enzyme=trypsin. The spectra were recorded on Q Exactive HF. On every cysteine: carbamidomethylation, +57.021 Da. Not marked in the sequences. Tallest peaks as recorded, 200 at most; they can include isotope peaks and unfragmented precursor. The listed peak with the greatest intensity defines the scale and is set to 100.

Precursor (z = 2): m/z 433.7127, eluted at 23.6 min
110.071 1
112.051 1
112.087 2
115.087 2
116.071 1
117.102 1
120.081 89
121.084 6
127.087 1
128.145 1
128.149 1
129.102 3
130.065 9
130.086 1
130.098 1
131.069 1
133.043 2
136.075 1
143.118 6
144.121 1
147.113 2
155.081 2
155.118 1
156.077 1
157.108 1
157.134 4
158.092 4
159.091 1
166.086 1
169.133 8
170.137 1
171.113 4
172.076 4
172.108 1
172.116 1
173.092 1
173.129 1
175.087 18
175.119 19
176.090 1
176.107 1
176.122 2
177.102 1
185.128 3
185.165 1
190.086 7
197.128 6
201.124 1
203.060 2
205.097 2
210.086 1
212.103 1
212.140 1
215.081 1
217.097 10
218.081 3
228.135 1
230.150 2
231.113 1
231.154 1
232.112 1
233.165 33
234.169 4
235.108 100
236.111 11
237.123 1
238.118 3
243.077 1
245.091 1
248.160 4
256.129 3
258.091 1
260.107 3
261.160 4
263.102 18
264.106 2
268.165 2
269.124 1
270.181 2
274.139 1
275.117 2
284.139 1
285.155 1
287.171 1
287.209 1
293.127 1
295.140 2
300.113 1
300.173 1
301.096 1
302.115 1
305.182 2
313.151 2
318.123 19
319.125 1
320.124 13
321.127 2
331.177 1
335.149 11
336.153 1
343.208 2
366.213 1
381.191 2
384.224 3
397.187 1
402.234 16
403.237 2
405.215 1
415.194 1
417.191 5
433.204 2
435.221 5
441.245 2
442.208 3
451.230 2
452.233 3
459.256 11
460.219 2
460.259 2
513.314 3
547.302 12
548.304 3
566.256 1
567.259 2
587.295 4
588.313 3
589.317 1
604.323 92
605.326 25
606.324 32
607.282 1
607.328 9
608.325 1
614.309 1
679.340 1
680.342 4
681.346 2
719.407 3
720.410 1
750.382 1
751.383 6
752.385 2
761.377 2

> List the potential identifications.
DFGLVCR (0.95)

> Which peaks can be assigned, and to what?
235.108 (a2) | 604.323 (y5) | 120.081 (Imm-F) | 605.326 (y5+i) | 175.119 (y1) | 318.123 (y2-NH3) | 263.102 (b2) | 320.124 (b3) | 547.302 (y4) | 236.111 (a2+i) | 335.149 (y2) | 143.118 (int. GL-CO) | 121.084 (Imm-F+i) | 417.191 (y3-NH3) | 587.295 (y5-NH3) | 158.092 (y1-NH3) | 171.113 (int. GL) | 260.107 (int. VC) | 548.304 (y4+i) | 205.097 (int. FG) | 321.127 (b3+i) | 176.122 (y1+i) | 133.043 (Imm-C(cam)) | 264.106 (b2+i) | 270.181 (int. GLV) | 112.087 (Imm-R-NH3) | 319.125 (y2-NH3+i) | 302.115 (b3-H2O) | 245.091 (b2-H2O) | 232.112 (int. VC-CO) | 336.153 (y2+i) | 415.194 (b4-H2O) | 157.108 (y1-H2O) | 177.102 (int. FG-CO) | 172.116 (int. GL+i) | 144.121 (int. GL-CO+i)